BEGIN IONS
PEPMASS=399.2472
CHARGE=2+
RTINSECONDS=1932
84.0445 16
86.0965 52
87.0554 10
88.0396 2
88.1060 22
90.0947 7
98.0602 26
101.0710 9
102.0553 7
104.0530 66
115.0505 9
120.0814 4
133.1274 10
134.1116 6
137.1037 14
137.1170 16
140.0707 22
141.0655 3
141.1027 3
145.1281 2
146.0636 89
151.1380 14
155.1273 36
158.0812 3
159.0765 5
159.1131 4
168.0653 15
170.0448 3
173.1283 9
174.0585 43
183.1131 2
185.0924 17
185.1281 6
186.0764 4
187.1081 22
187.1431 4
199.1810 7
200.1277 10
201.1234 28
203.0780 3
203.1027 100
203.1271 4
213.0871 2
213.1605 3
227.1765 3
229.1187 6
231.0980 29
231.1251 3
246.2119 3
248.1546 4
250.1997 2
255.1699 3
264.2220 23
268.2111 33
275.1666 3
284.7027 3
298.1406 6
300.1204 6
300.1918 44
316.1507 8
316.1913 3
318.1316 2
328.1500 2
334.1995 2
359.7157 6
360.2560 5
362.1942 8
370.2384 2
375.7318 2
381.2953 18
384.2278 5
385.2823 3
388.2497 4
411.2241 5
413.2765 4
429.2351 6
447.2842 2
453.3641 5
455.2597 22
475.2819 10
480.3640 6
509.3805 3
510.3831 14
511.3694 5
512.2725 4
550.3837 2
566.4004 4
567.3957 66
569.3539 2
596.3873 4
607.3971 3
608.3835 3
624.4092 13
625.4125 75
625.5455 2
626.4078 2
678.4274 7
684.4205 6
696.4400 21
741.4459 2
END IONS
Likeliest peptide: TESVLIK[+8.0142]
Certainty: 99%
Other possibilities: nothing close
Mods: a heavy SILAC label on K7; Share of listed intensity explained: 39%; Protein: Symplekin (SYMPK, Q92797); Residues: 484-490; Observed mass: 796.480 Da
Peak assignments:
* 155.1273 = y1
* 268.2111 = y2
* 381.2953 = y3
* 480.3640 = y4
* 567.3957 = y5
* 696.4400 = y6
* 231.0980 = b2
* 318.1316 = b3
* 137.1170 = y1-H2O
* 250.1997 = y2-H2O
* 678.4274 = y6-H2O
* 213.0871 = b2-H2O
* 300.1204 = b3-H2O
* 512.2725 = b5-H2O
* 203.1027 = a2
* 298.1406 = ESV-H2O internal
* 300.1918 = SVL internal
* 316.1507 = ESV internal
* 413.2765 = SVLI internal
* 429.2351 = ESVL internal
* 84.0445 = immonium E-H2O
* 86.0965 = immonium L/I
* 102.0553 = immonium E

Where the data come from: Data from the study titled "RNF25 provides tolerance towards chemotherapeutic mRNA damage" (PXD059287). The sample derives from Homo sapiens. Enzyme: trypsin. For these measurements the instrument was Q Exactive Plus and fragmentation was done by HCD.